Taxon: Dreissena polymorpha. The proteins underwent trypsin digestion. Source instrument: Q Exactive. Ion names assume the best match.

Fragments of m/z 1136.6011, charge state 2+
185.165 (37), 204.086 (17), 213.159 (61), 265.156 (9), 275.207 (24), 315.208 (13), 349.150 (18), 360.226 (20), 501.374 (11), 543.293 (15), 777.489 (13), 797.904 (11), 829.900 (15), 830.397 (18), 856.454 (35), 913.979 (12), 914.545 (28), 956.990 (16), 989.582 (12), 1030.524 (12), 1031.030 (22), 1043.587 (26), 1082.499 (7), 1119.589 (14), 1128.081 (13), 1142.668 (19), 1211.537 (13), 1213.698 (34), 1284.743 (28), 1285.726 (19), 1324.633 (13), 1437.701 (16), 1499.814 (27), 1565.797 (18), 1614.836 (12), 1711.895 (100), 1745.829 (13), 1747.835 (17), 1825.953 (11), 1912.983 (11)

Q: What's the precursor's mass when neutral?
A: The m/z less the proton mass (1.00728), all multiplied by 2, is 2271.188 Da.

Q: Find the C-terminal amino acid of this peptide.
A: K = lysine.

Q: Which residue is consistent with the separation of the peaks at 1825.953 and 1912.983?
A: The match is serine (S): gap 87.030, residue mass 87.032.

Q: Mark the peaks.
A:
275.207  y2
501.374  y4
777.489  y6
914.545  y7
1043.587  y8
1142.668  y9
1213.698  y10
1284.743  y11
1499.814  y13
1614.836  y14
1711.895  y15
856.454  y15^2+
1825.953  y16
1912.983  y17
956.990  y17^2+
1030.524  y18^2+
213.159  b2
360.226  b3
543.293  b5-18
185.165  a2
1128.081  prec-17^2+
349.150  internal-FSN
1031.030  y18^2+ isotope

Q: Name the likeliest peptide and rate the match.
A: {"IVFSNPDSQAAVEHFELLKK": "high"}

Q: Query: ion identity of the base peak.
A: m/z 1711.895 corresponds to y15, i.e. the last 15 residues (PDSQAAVEHFELLKK), charge 1+.